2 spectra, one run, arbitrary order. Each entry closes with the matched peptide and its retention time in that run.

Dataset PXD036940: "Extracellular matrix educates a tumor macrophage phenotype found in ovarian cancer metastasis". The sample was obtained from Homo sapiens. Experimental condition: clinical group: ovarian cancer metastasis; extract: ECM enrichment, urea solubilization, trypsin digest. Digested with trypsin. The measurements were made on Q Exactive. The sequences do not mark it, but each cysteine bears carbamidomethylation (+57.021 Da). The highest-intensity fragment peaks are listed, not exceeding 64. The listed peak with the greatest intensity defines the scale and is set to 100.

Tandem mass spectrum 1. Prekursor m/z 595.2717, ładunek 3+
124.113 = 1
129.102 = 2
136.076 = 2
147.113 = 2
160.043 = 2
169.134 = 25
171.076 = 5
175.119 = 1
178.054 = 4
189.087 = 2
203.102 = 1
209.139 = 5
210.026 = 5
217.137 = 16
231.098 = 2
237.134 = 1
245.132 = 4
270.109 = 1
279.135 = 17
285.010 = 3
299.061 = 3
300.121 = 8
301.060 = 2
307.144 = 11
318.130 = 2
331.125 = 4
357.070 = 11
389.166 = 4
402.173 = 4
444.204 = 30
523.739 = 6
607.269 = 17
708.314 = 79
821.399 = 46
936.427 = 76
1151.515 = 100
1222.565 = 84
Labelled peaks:
* 129.102 = y1-H2O+
* 136.076 = Imm-Y
* 147.113 = y1+
* 171.076 = int(ST-H2O)
* 189.087 = int(ST)
* 203.102 = int(TE-CO)
* 217.137 = a2+
* 231.098 = int(TE)
* 245.132 = b2+
* 300.121 = int(STE-H2O)
* 307.144 = y2+
* 318.130 = int(STE)
* 331.125 = int(SQN[Deamidated])
* 389.166 = int(STEA)
* 444.204 = y3+
* 523.739 = y8-H2O++
* 607.269 = y4+
* 708.314 = y5+
* 821.399 = y6+
* 936.427 = y7+
* 1151.515 = y9+
* 1222.565 = y10+
Sequences that fit:
- LMSTEASQN[Deamidated]ITYHCK (confidence 0.95)
Recorded at 45.8 min

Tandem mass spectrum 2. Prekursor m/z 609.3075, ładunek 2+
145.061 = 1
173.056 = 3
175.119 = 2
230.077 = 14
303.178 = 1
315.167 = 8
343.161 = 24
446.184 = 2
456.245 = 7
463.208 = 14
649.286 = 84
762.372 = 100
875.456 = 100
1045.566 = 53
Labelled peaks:
* 145.061 = a1+
* 173.056 = b1+
* 175.119 = y1+
* 230.077 = b2+
* 303.178 = y2+
* 315.167 = a3+
* 343.161 = b3+
* 446.184 = y3-NH3+
* 456.245 = b4+
* 463.208 = y3+
* 649.286 = y4+
* 762.372 = y5+
* 875.456 = y6+
* 1045.566 = y8+
Sequences that fit:
- [Carbamyl]-EGLLLWCQR (confidence 0.90)
Recorded at 110.4 min